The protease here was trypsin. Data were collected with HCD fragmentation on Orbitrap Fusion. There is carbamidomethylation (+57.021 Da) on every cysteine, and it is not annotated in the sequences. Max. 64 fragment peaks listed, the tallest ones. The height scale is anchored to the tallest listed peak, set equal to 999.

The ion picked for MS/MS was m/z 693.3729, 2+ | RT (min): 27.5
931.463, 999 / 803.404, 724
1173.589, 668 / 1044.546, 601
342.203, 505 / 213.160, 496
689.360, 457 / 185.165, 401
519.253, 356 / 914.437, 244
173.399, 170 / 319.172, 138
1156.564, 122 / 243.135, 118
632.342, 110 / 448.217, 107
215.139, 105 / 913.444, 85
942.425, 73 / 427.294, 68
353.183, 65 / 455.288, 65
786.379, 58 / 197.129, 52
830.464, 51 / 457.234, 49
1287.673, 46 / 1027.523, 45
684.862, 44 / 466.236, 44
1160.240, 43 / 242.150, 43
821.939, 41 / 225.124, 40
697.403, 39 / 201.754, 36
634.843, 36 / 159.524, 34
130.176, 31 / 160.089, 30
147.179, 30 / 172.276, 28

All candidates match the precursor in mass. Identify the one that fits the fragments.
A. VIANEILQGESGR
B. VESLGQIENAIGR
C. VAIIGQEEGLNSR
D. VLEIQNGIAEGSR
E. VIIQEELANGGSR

D
Matched b and y ion counts: 4 for A, 0 for B, 0 for C, 13 for D and 4 for E.

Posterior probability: 0.99
Peak labels: 185.165: a_2; 213.160: b_2; 215.139: int. LE-CO; 225.124: int. LE-H2O; 242.150: int. IQ; 243.135: int. LE; 319.172: y_3; 342.203: b_3; 427.294: a_4; 448.217: y_4; 455.288: b_4; 457.234: y_9-H2O 2+; 466.236: y_9 2+; 519.253: y_5; 632.342: y_6; 684.862: precursor-NH3 2+; 689.360: y_7; 786.379: y_8-NH3; 803.404: y_8; 913.444: y_9-H2O; 914.437: y_9-NH3; 931.463: y_9; 1027.523: y_10-NH3; 1044.546: y_10; 1156.564: y_11-NH3; 1173.589: y_11